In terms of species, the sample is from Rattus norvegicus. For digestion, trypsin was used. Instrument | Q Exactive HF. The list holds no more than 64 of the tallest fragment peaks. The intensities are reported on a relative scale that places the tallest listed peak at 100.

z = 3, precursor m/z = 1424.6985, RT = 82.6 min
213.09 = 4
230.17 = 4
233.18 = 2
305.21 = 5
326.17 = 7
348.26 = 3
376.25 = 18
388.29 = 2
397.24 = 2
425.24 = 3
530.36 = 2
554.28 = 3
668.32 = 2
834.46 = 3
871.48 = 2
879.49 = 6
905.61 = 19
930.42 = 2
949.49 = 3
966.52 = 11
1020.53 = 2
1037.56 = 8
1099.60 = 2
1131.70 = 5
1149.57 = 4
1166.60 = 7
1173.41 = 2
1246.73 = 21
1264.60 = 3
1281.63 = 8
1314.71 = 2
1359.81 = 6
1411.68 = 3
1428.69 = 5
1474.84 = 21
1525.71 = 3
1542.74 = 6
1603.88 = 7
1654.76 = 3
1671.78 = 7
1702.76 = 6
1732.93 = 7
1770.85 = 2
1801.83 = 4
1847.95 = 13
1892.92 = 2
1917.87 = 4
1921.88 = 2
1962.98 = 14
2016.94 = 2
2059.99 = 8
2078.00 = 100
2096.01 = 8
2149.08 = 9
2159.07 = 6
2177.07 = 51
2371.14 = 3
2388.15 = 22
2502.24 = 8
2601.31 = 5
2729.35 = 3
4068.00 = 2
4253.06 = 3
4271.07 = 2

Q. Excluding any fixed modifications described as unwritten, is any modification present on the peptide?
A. Yes: a TMTpro tag on the N-terminus, a TMTpro tag on K3 and a TMTpro tag on K26.

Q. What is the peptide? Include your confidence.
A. {"[TMTpro]-APK[TMTpro]PEDIDEEDDDVPDLVENFDEASK[TMTpro]NEAN": "99%"}

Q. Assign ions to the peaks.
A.
int(PD): 213.09
cleaved tag: 305.21
int(PDL): 326.17
a1+: 348.26
b1+: 376.25
int(VPDL): 425.24
int(PK[TMTpro]): 530.36
int(PDLVE): 554.28
int(PDLVEN): 668.32
int(PK[TMTpro]PED): 871.48
y5+: 879.49
b3+: 905.61
y6-NH3+: 949.49
y6+: 966.52
y7-NH3+: 1020.53
y7+: 1037.56
b5+: 1131.70
y8-NH3+: 1149.57
y8+: 1166.60
b6+: 1246.73
y9-NH3+: 1264.60
y9+: 1281.63
b7+: 1359.81
y10-NH3+: 1411.68
y10+: 1428.69
b8+: 1474.84
y11-NH3+: 1525.71
y11+: 1542.74
b9+: 1603.88
y12-NH3+: 1654.76
y12+: 1671.78
b10+: 1732.93
y13+: 1770.85
b11+: 1847.95
b12+: 1962.98
b13-H2O+: 2059.99
b13+: 2078.00
y16+: 2096.01
a14+: 2149.08
b14-H2O+: 2159.07
b14+: 2177.07
b16-H2O+: 2371.14
b17+: 2502.24
b18+: 2601.31

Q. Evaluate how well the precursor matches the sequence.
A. From the calculated m/z, 1424.6972, an error of +0.9 ppm follows.